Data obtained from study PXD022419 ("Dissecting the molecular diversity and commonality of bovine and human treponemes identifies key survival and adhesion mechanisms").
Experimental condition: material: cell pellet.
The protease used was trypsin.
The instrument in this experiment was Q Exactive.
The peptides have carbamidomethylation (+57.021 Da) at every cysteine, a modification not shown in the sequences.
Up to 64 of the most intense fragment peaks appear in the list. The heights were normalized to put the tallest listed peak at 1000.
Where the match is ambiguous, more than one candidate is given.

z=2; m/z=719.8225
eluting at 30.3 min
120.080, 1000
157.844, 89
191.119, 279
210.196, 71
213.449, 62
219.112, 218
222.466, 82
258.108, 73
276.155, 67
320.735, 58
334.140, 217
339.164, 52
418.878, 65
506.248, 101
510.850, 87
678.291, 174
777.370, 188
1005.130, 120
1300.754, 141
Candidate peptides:
* FADAEQVGDTEEK (99%)
Elemental formula: C60H91N15O26
Identified fragments:
276.155 → y2
506.248 → y4
678.291 → y6
777.370 → y7
219.112 → b2
334.140 → b3
191.119 → a2
258.108 → EQ internal
120.080 → imm(F)